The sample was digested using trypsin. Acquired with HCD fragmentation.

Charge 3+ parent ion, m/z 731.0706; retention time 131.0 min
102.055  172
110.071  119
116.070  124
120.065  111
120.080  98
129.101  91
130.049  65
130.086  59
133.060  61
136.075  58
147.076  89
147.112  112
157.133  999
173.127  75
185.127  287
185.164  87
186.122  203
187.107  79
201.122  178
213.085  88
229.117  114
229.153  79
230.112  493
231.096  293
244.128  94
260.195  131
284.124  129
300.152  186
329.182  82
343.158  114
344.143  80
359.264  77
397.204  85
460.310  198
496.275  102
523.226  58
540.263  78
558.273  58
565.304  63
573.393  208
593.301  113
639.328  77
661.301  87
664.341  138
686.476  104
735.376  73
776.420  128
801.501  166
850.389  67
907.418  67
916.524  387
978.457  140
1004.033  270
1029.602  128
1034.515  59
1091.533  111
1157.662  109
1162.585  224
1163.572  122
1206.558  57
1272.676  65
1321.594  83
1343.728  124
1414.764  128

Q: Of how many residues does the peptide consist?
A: Number of residues: 21.

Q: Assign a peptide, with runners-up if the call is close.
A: AIDLNIHAADGALDDILTVLK, probability 0.99

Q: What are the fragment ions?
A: 157.133 a2, 916.524 y8, 185.127 b2, 1004.033 y19^2+, 1162.585 b12, 573.393 y5, 460.310 y4, 300.152 b3, 201.122 int(TV), 801.501 y7, 260.195 y2, 1029.602 y9, 1414.764 y14, 776.420 y15^2+, 1343.728 y13, 110.071 immonium H, 229.117 int(ID), 343.158 int(DLN), 147.112 y1, 1091.533 b11, 1157.662 y11, 686.476 y6, 129.101 y1-H2O, 344.143 int(LDD), 359.264 y3, 173.127 int(TV-CO), 1272.676 y12, 1034.515 b10, 130.086 y1-NH3

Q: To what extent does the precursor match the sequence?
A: The theoretical value, m/z 731.0705, yields a relative error of +0.2 ppm.

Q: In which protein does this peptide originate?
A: HPr family phosphocarrier protein (GXM18_20570, A0ABX6JC16), residues 53 to 73.

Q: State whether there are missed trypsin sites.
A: None present.

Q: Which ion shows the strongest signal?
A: m/z 157.133 corresponds to a2, i.e. the first 2 residues (AI), charge 1+, minus CO.